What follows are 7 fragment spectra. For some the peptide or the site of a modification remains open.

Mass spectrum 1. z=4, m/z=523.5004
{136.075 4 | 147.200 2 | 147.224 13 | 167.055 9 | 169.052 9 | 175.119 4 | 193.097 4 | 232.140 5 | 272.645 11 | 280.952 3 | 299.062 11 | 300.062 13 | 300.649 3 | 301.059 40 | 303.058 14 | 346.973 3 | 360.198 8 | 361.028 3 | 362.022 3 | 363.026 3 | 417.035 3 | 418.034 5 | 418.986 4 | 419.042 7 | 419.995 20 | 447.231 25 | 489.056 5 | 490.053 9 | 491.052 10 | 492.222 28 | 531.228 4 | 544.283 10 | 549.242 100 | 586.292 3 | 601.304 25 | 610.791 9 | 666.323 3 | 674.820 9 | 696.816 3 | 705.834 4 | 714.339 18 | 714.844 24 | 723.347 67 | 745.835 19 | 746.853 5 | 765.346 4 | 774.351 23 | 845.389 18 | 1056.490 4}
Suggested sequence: RGYDGPPQGR(+14.02)GGYDGPSQGR
Match confidence: 0.50
Other candidates: RGYDGPPQGRGGYD(+14.02)GPSQGR 0.35; anything else 0.15
Fragment matches for the leading candidate:
{136.075 4 <immonium Y> | 147.200 2 <unassigned> | 147.224 13 <unassigned> | 167.055 9 <unassigned> | 169.052 9 <unassigned> | 175.119 4 <y1> | 193.097 4 <unassigned> | 232.140 5 <y2> | 272.645 11 <y5^2+> | 280.952 3 <unassigned> | 299.062 11 <unassigned> | 300.062 13 <unassigned> | 300.649 3 <unassigned> | 301.059 40 <unassigned> | 303.058 14 <unassigned> | 346.973 3 <unassigned> | 360.198 8 <y3> | 361.028 3 <unassigned> | 362.022 3 <unassigned> | 363.026 3 <unassigned> | 417.035 3 <unassigned> | 418.034 5 <unassigned> | 418.986 4 <unassigned> | 419.042 7 <unassigned> | 419.995 20 <unassigned> | 447.231 25 <y4> | 489.056 5 <unassigned> | 490.053 9 <unassigned> | 491.052 10 <unassigned> | 492.222 28 <b4> | 531.228 4 <b5-H2O> | 544.283 10 <y5> | 549.242 100 <b5> | 586.292 3 <unassigned> | 601.304 25 <y6> | 610.791 9 <y12^2+> | 666.323 3 <unassigned> | 674.820 9 <y13^2+> | 696.816 3 <unassigned> | 705.834 4 <unassigned> | 714.339 18 <y14-H2O^2+> | 714.844 24 <y14-H2O^2+ M+1> | 723.347 67 <y14^2+> | 745.835 19 <b14^2+> | 746.853 5 <unassigned> | 765.346 4 <b15-H2O^2+> | 774.351 23 <b15^2+> | 845.389 18 <unassigned> | 1056.490 4 <unassigned>}

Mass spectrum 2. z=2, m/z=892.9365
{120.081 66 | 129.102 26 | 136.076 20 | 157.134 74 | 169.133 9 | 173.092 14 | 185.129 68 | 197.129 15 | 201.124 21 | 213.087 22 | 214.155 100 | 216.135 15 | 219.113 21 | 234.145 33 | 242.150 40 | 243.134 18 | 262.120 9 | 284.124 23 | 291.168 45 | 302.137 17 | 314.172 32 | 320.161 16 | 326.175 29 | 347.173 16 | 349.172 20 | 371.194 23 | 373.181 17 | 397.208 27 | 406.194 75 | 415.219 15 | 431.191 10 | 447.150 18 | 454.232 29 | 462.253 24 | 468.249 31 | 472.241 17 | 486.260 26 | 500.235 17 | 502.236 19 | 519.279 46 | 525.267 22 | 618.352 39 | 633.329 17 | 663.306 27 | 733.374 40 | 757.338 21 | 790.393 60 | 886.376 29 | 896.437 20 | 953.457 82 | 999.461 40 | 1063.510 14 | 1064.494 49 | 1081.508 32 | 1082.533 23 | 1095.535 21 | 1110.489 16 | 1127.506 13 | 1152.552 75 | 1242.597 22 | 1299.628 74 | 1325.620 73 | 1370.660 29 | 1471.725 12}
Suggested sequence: ALETAFAQYGDVID(+57.02)SK
Match confidence: 0.70
Other candidates: anything else 0.30
Fragment matches:
{120.081 66 <immonium F> | 129.102 26 <y1-H2O> | 136.076 20 <immonium Y> | 157.134 74 <a2> | 169.133 9 <unassigned> | 173.092 14 <int. TA> | 185.129 68 <b2> | 197.129 15 <unassigned> | 201.124 21 <unassigned> | 213.087 22 <unassigned> | 214.155 100 <unassigned> | 216.135 15 <y2-H2O> | 219.113 21 <int. AF> | 234.145 33 <y2> | 242.150 40 <unassigned> | 243.134 18 <int. LE> | 262.120 9 <unassigned> | 284.124 23 <int. ETA-H2O> | 291.168 45 <unassigned> | 302.137 17 <int. ETA> | 314.172 32 <b3> | 320.161 16 <int. TAF> | 326.175 29 <unassigned> | 347.173 16 <int. FAQ> | 349.172 20 <unassigned> | 371.194 23 <unassigned> | 373.181 17 <unassigned> | 397.208 27 <b4-H2O> | 406.194 75 <y3> | 415.219 15 <b4> | 431.191 10 <unassigned> | 447.150 18 <unassigned> | 454.232 29 <unassigned> | 462.253 24 <unassigned> | 468.249 31 <b5-H2O> | 472.241 17 <int. VID(+57.02)S> | 486.260 26 <b5> | 500.235 17 <int. DVID(+57.02)> | 502.236 19 <unassigned> | 519.279 46 <y4> | 525.267 22 <unassigned> | 618.352 39 <y5> | 633.329 17 <b6> | 663.306 27 <unassigned> | 733.374 40 <y6> | 757.338 21 <unassigned> | 790.393 60 <y7> | 886.376 29 <unassigned> | 896.437 20 <unassigned> | 953.457 82 <y8> | 999.461 40 <unassigned> | 1063.510 14 <y9-H2O> | 1064.494 49 <y9-NH3> | 1081.508 32 <y9> | 1082.533 23 <unassigned> | 1095.535 21 <unassigned> | 1110.489 16 <unassigned> | 1127.506 13 <unassigned> | 1152.552 75 <y10> | 1242.597 22 <unassigned> | 1299.628 74 <y11> | 1325.620 73 <unassigned> | 1370.660 29 <y12> | 1471.725 12 <y13>}

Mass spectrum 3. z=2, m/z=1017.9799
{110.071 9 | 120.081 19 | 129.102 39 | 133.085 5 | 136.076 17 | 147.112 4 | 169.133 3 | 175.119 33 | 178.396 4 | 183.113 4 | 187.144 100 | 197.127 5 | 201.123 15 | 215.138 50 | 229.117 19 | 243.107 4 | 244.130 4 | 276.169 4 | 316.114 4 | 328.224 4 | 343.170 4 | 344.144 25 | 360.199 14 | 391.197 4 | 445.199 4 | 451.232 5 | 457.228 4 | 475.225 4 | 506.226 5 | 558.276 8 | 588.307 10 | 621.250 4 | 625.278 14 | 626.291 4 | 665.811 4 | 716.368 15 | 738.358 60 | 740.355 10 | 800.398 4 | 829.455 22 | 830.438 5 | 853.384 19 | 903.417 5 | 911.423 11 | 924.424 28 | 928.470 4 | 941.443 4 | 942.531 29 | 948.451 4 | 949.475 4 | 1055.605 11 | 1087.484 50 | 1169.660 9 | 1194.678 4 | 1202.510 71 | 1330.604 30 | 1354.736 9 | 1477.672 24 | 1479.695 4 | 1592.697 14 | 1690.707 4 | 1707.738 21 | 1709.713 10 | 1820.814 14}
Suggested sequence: TIIDDFKDYADLC(+71.04)FER
Match confidence: 0.90
Modified residues: propionamide on C13
Formula: C91H135N21O30S
Order not fixed by the main ion series: T1-I2, F14-E15
Fragment matches:
{110.071 9 <unassigned> | 120.081 19 <immonium F> | 129.102 39 <unassigned> | 133.085 5 <unassigned> | 136.076 17 <immonium Y> | 147.112 4 <unassigned> | 169.133 3 <unassigned> | 175.119 33 <y1> | 178.396 4 <unassigned> | 183.113 4 <unassigned> | 187.144 100 <a2> | 197.127 5 <b2-H2O> | 201.123 15 <int. ID-CO> | 215.138 50 <b2> | 229.117 19 <int. ID> | 243.107 4 <unassigned> | 244.130 4 <int. KD> | 276.169 4 <int. FK> | 316.114 4 <unassigned> | 328.224 4 <b3> | 343.170 4 <unassigned> | 344.144 25 <int. IDD> | 360.199 14 <unassigned> | 391.197 4 <int. DFK> | 445.199 4 <unassigned> | 451.232 5 <y3> | 457.228 4 <int. IIDD> | 475.225 4 <unassigned> | 506.226 5 <int. DDFK> | 558.276 8 <b5> | 588.307 10 <unassigned> | 621.250 4 <unassigned> | 625.278 14 <y4> | 626.291 4 <unassigned> | 665.811 4 <y10^2+> | 716.368 15 <unassigned> | 738.358 60 <y5> | 740.355 10 <unassigned> | 800.398 4 <unassigned> | 829.455 22 <unassigned> | 830.438 5 <unassigned> | 853.384 19 <y6> | 903.417 5 <unassigned> | 911.423 11 <unassigned> | 924.424 28 <y7> | 928.470 4 <unassigned> | 941.443 4 <unassigned> | 942.531 29 <unassigned> | 948.451 4 <unassigned> | 949.475 4 <unassigned> | 1055.605 11 <unassigned> | 1087.484 50 <y8> | 1169.660 9 <unassigned> | 1194.678 4 <unassigned> | 1202.510 71 <y9> | 1330.604 30 <y10> | 1354.736 9 <unassigned> | 1477.672 24 <y11> | 1479.695 4 <unassigned> | 1592.697 14 <y12> | 1690.707 4 <y13-NH3> | 1707.738 21 <y13> | 1709.713 10 <unassigned> | 1820.814 14 <y14>}

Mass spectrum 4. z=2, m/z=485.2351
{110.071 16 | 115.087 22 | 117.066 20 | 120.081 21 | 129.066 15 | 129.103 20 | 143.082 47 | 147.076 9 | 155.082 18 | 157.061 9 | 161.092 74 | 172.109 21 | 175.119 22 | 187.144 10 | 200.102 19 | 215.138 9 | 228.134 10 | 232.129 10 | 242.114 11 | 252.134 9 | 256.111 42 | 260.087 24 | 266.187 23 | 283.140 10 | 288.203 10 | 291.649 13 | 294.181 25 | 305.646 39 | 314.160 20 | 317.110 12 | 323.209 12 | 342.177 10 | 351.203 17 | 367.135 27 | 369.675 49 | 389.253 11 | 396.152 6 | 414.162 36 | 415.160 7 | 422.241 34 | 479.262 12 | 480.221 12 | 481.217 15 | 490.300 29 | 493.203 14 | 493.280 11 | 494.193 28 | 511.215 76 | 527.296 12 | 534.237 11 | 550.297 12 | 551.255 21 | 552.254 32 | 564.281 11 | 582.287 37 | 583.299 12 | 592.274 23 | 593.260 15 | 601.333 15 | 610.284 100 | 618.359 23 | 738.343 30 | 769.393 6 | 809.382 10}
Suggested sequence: (+57.02)-SDGPPVQAAA
Match confidence: 0.70
Other candidates: SD(+57.02)GPPVQAAA 0.05; anything else 0.25
Fragment matches for the leading candidate:
{110.071 16 <unassigned> | 115.087 22 <unassigned> | 117.066 20 <a1> | 120.081 21 <unassigned> | 129.066 15 <unassigned> | 129.103 20 <unassigned> | 143.082 47 <y2-H2O> | 147.076 9 <unassigned> | 155.082 18 <unassigned> | 157.061 9 <unassigned> | 161.092 74 <y2> | 172.109 21 <unassigned> | 175.119 22 <unassigned> | 187.144 10 <unassigned> | 200.102 19 <unassigned> | 215.138 9 <unassigned> | 228.134 10 <unassigned> | 232.129 10 <y3> | 242.114 11 <unassigned> | 252.134 9 <int. GPP> | 256.111 42 <unassigned> | 260.087 24 <b2> | 266.187 23 <unassigned> | 283.140 10 <unassigned> | 288.203 10 <unassigned> | 291.649 13 <unassigned> | 294.181 25 <int. PPV> | 305.646 39 <unassigned> | 314.160 20 <unassigned> | 317.110 12 <b3> | 323.209 12 <unassigned> | 342.177 10 <y4-H2O> | 351.203 17 <int. GPPV> | 367.135 27 <unassigned> | 369.675 49 <unassigned> | 389.253 11 <unassigned> | 396.152 6 <b4-H2O> | 414.162 36 <b4> | 415.160 7 <unassigned> | 422.241 34 <int. PPVQ> | 479.262 12 <unassigned> | 480.221 12 <unassigned> | 481.217 15 <unassigned> | 490.300 29 <unassigned> | 493.203 14 <b5-H2O> | 493.280 11 <int. PPVQA> | 494.193 28 <unassigned> | 511.215 76 <b5> | 527.296 12 <unassigned> | 534.237 11 <unassigned> | 550.297 12 <unassigned> | 551.255 21 <unassigned> | 552.254 32 <unassigned> | 564.281 11 <unassigned> | 582.287 37 <a6> | 583.299 12 <unassigned> | 592.274 23 <b6-H2O> | 593.260 15 <unassigned> | 601.333 15 <unassigned> | 610.284 100 <b6> | 618.359 23 <unassigned> | 738.343 30 <b7> | 769.393 6 <unassigned> | 809.382 10 <b8>}

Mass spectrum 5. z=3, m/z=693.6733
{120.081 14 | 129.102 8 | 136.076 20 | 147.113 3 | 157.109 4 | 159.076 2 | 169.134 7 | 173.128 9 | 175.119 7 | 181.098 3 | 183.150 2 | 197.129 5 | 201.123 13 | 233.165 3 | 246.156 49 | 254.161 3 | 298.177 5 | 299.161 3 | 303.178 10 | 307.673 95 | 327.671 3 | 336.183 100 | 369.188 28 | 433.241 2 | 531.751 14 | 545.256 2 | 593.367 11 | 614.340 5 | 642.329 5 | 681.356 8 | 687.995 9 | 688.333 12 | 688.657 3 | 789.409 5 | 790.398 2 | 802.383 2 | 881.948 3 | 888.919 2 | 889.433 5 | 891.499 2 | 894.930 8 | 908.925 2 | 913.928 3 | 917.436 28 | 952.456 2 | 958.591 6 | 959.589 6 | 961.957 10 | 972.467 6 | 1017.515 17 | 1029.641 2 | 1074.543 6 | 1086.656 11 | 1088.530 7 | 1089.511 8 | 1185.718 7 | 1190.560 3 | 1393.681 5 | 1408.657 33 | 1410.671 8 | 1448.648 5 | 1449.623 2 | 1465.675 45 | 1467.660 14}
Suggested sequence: RPPGYAFLDFED(+57.02)PRDAR
Match confidence: 0.45
Other candidates: RPPGYAFLDFE(+57.02)DPRDAR 0.30; anything else 0.25
Fragment matches for the leading candidate:
{120.081 14 <immonium F> | 129.102 8 <unassigned> | 136.076 20 <immonium Y> | 147.113 3 <unassigned> | 157.109 4 <y1-H2O> | 159.076 2 <unassigned> | 169.134 7 <unassigned> | 173.128 9 <unassigned> | 175.119 7 <y1> | 181.098 3 <y3^2+> | 183.150 2 <unassigned> | 197.129 5 <unassigned> | 201.123 13 <unassigned> | 233.165 3 <unassigned> | 246.156 49 <y2> | 254.161 3 <b2> | 298.177 5 <unassigned> | 299.161 3 <y5-NH3^2+> | 303.178 10 <unassigned> | 307.673 95 <y5^2+> | 327.671 3 <unassigned> | 336.183 100 <unassigned> | 369.188 28 <int. PRD> | 433.241 2 <unassigned> | 531.751 14 <y8^2+> | 545.256 2 <unassigned> | 593.367 11 <unassigned> | 614.340 5 <y5> | 642.329 5 <b6> | 681.356 8 <unassigned> | 687.995 9 <precursor-NH3^3+> | 688.333 12 <precursor-NH3^3+ M+1> | 688.657 3 <unassigned> | 789.409 5 <b7> | 790.398 2 <unassigned> | 802.383 2 <unassigned> | 881.948 3 <unassigned> | 888.919 2 <unassigned> | 889.433 5 <unassigned> | 891.499 2 <unassigned> | 894.930 8 <unassigned> | 908.925 2 <b15-NH3^2+> | 913.928 3 <unassigned> | 917.436 28 <b15^2+> | 952.456 2 <unassigned> | 958.591 6 <unassigned> | 959.589 6 <unassigned> | 961.957 10 <y16^2+> | 972.467 6 <unassigned> | 1017.515 17 <b9> | 1029.641 2 <unassigned> | 1074.543 6 <unassigned> | 1086.656 11 <unassigned> | 1088.530 7 <unassigned> | 1089.511 8 <unassigned> | 1185.718 7 <unassigned> | 1190.560 3 <unassigned> | 1393.681 5 <unassigned> | 1408.657 33 <unassigned> | 1410.671 8 <unassigned> | 1448.648 5 <b12-NH3> | 1449.623 2 <unassigned> | 1465.675 45 <b12> | 1467.660 14 <unassigned>}

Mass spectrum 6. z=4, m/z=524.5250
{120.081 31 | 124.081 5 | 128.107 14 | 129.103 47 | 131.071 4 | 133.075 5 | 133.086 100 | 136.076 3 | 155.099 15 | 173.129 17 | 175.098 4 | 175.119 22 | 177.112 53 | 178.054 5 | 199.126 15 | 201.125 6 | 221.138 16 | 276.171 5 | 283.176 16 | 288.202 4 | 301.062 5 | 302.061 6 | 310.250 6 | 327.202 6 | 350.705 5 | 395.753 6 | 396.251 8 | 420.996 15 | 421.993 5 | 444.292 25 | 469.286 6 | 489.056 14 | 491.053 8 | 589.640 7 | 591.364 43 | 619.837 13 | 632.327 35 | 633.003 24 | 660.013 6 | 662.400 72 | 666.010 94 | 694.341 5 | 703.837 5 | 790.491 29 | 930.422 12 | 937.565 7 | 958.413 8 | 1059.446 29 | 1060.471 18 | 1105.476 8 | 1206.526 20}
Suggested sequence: VTERELED(+57.02)EFKAFGVLR
Match confidence: 0.35
Other candidates: VTERELEDE(+57.02)FKAFGVLR 0.25; anything else 0.40
Fragment matches for the leading candidate:
{120.081 31 <immonium F> | 124.081 5 <unassigned> | 128.107 14 <unassigned> | 129.103 47 <unassigned> | 131.071 4 <unassigned> | 133.075 5 <unassigned> | 133.086 100 <unassigned> | 136.076 3 <unassigned> | 155.099 15 <unassigned> | 173.129 17 <a2> | 175.098 4 <unassigned> | 175.119 22 <y1> | 177.112 53 <unassigned> | 178.054 5 <unassigned> | 199.126 15 <unassigned> | 201.125 6 <b2> | 221.138 16 <unassigned> | 276.171 5 <int. FK> | 283.176 16 <unassigned> | 288.202 4 <y2> | 301.062 5 <unassigned> | 302.061 6 <unassigned> | 310.250 6 <unassigned> | 327.202 6 <unassigned> | 350.705 5 <unassigned> | 395.753 6 <y7^2+> | 396.251 8 <unassigned> | 420.996 15 <unassigned> | 421.993 5 <unassigned> | 444.292 25 <y4> | 469.286 6 <y8^2+> | 489.056 14 <unassigned> | 491.053 8 <unassigned> | 589.640 7 <unassigned> | 591.364 43 <y5> | 619.837 13 <y10^2+> | 632.327 35 <y15^3+> | 633.003 24 <unassigned> | 660.013 6 <unassigned> | 662.400 72 <y6> | 666.010 94 <y16^3+> | 694.341 5 <unassigned> | 703.837 5 <unassigned> | 790.491 29 <y7> | 930.422 12 <unassigned> | 937.565 7 <y8> | 958.413 8 <unassigned> | 1059.446 29 <unassigned> | 1060.471 18 <unassigned> | 1105.476 8 <unassigned> | 1206.526 20 <unassigned>}

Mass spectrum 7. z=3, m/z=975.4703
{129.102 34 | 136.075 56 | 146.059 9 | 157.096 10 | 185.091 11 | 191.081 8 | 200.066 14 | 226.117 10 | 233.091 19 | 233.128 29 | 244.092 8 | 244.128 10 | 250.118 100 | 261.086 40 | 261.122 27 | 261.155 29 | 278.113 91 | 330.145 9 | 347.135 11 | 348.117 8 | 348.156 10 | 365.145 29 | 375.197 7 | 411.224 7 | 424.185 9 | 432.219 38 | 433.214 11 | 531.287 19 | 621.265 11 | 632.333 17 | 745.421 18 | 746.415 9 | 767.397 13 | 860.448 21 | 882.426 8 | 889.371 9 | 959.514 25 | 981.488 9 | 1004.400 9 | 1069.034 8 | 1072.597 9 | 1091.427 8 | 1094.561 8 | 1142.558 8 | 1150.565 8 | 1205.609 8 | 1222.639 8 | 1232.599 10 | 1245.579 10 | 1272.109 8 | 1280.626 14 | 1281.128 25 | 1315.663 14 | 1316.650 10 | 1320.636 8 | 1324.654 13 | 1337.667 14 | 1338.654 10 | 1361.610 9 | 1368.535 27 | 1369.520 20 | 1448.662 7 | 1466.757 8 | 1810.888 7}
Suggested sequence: NYSPYYNTIDDLKDQIVDLTVGNNK, carrying a sodium ion in place of a proton (+21.982 Da) at an undetermined site
Match confidence: 0.90
Fragment matches:
{129.102 34 <y1-H2O> | 136.075 56 <immonium Y> | 146.059 9 <unassigned> | 157.096 10 <int. VG> | 185.091 11 <int. SP> | 191.081 8 <unassigned> | 200.066 14 <unassigned> | 226.117 10 <unassigned> | 233.091 19 <unassigned> | 233.128 29 <int. PY-CO> | 244.092 8 <int. DQ> | 244.128 10 <y2-NH3> | 250.118 100 <a2> | 261.086 40 <b2-NH3> | 261.122 27 <int. PY> | 261.155 29 <y2> | 278.113 91 <b2> | 330.145 9 <int. YSP-H2O> | 347.135 11 <b3-H2O> | 348.117 8 <b3-NH3> | 348.156 10 <int. YSP> | 365.145 29 <b3> | 375.197 7 <y3> | 411.224 7 <unassigned> | 424.185 9 <int. PYY> | 432.219 38 <y4> | 433.214 11 <unassigned> | 531.287 19 <y5> | 621.265 11 <unassigned> | 632.333 17 <y6> | 745.421 18 <y7> | 746.415 9 <unassigned> | 767.397 13 <unassigned> | 860.448 21 <unassigned> | 882.426 8 <y8> | 889.371 9 <unassigned> | 959.514 25 <unassigned> | 981.488 9 <y9> | 1004.400 9 <unassigned> | 1069.034 8 <y19^2+> | 1072.597 9 <unassigned> | 1091.427 8 <unassigned> | 1094.561 8 <unassigned> | 1142.558 8 <unassigned> | 1150.565 8 <y20^2+> | 1205.609 8 <y11-NH3> | 1222.639 8 <y11> | 1232.599 10 <unassigned> | 1245.579 10 <unassigned> | 1272.109 8 <y22-NH3^2+> | 1280.626 14 <y22^2+> | 1281.128 25 <y22^2+ M+1> | 1315.663 14 <unassigned> | 1316.650 10 <unassigned> | 1320.636 8 <y12-NH3> | 1324.654 13 <unassigned> | 1337.667 14 <y12> | 1338.654 10 <unassigned> | 1361.610 9 <unassigned> | 1368.535 27 <unassigned> | 1369.520 20 <unassigned> | 1448.662 7 <unassigned> | 1466.757 8 <unassigned> | 1810.888 7 <unassigned>}

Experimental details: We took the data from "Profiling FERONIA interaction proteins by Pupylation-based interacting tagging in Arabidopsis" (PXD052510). The sample derives from Arabidopsis thaliana. Experimental condition: strain: Col-0; extract: anti-FLAG immunoprecipitation of pupylated proteins. The protease used was trypsin. Recorded with HCD fragmentation (instrument: Orbitrap Fusion Lumos).